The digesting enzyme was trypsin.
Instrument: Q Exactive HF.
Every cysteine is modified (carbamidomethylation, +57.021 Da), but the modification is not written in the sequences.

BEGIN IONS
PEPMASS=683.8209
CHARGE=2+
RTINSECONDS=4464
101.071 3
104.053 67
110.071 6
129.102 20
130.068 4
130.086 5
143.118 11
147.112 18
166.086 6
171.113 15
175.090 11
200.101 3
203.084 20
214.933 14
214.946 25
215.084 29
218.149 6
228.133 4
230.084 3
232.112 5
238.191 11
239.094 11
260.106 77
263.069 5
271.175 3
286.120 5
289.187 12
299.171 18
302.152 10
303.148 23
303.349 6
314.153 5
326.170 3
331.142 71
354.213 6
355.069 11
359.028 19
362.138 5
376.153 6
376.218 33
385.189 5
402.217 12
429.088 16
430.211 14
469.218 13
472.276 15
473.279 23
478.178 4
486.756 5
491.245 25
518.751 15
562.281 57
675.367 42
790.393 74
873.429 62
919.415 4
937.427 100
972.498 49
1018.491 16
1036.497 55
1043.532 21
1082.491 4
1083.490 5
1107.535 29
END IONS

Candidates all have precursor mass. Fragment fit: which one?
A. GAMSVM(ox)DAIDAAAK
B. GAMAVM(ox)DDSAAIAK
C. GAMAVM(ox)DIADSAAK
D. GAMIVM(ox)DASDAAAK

C. The counts of b and y ions that match are 5 for A, 12 for B, 16 for C and 6 for D.

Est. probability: 0.99
Fragment ions: a2 = 101.071 | imm M = 104.053 | y1-H2O = 129.102 | y1-NH3 = 130.086 | int AV-CO = 143.118 | y1 = 147.112 | int AV = 171.113 | int AM-CO = 175.090 | int AM = 203.084 | y2 = 218.149 | a3 = 232.112 | b3 = 260.106 | int M(ox)D = 263.069 | y3-H2O = 271.175 | y3 = 289.187 | int MAV = 302.152 | a4 = 303.148 | b4 = 331.142 | int VM(ox)D = 362.138 | int M(ox)DI = 376.153 | y4 = 376.218 | a5 = 402.217 | b5 = 430.211 | y9++ = 469.218 | y10-CH4SO++ = 486.756 | y5 = 491.245 | y10++ = 518.751 | y6 = 562.281 | y7 = 675.367 | y8 = 790.393 | y9-CH4SO = 873.429 | y9-H2O = 919.415 | y9 = 937.427 | y10-CH4SO = 972.498 | y10-H2O = 1018.491 | y10 = 1036.497 | y11-CH4SO = 1043.532 | y11 = 1107.535